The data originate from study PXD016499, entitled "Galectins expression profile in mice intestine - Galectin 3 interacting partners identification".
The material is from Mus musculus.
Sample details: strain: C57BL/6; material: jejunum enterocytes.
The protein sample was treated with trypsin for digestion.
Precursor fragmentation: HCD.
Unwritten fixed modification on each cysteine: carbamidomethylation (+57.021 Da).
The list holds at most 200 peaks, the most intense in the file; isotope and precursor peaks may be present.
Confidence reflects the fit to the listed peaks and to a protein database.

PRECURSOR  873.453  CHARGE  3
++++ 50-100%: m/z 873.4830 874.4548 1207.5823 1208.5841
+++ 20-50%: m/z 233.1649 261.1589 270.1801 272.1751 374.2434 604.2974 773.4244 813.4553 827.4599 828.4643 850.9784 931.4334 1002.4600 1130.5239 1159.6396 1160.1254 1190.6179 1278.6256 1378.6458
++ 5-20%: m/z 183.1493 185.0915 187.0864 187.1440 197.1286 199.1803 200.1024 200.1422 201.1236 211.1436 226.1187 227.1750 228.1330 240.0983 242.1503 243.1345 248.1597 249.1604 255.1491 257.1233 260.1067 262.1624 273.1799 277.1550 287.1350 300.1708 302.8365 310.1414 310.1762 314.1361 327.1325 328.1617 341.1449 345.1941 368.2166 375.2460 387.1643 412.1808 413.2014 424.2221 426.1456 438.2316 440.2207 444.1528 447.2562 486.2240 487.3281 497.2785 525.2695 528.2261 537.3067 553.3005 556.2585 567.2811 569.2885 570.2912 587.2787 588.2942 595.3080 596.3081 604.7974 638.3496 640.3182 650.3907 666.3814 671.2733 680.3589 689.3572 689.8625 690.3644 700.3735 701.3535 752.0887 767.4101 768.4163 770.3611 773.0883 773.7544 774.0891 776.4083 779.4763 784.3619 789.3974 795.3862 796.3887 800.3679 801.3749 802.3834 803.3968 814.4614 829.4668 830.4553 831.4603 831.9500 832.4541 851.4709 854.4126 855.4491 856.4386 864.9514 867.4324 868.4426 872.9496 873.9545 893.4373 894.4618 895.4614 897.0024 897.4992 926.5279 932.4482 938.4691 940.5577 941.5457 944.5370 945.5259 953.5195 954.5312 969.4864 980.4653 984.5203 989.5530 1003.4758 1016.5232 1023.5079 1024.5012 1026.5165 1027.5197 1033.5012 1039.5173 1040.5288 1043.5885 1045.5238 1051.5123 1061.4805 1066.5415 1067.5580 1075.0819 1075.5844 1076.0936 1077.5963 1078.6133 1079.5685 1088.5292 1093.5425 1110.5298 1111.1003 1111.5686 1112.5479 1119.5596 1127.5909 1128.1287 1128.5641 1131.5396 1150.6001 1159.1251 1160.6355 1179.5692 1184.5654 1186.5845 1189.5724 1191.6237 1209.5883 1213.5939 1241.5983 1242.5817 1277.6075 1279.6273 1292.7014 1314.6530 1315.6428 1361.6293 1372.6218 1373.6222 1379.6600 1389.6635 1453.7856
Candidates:
  LFLIYYISAQQAPSEVDLEQYK, probability 0.99
PTMs: none
Share of listed intensity explained: 27%
Backbone bonds with an ion: 17 of 21
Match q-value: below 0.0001
Source protein: Sec1 family domain-containing protein 1 (Scfd1, Q8BRF7)
Residues: 453-474
Ions assigned:
* 310.1762 = y2
* 438.2316 = y3
* 567.2811 = y4
* 680.3589 = y5
* 795.3862 = y6
* 894.4618 = y7
* 1023.5079 = y8
* 1110.5298 = y9
* 1207.5823 = y10
* 604.2974 = y10^2
* 1278.6256 = y11
* 803.3968 = y14^2
* 261.1589 = b2
* 374.2434 = b3
* 487.3281 = b4
* 650.3907 = b5
* 813.4553 = b6
* 926.5279 = b7
* 1189.5724 = y10-H2O
* 1389.6635 = y12-NH3
* 233.1649 = a2
* 867.4324 = precursor-H2O^3
* 287.1350 = internal-SAQ
* 314.1361 = internal-PSE
* 328.1617 = internal-AQQ
* 413.2014 = internal-PSEV
* 440.2207 = internal-IYY
* 528.2261 = internal-PSEVD
* 537.3067 = internal-FLIY
* 553.3005 = internal-LIYY
* 262.1624 = b2+i
* 375.2460 = b3+i
* 604.7974 = y10^2+i
* 796.3887 = y6+i
* 814.4614 = b6+i
* 895.4614 = y7+i
* 1208.5841 = y10+i
* 1209.5883 = y10+2i
* 1279.6273 = y11+i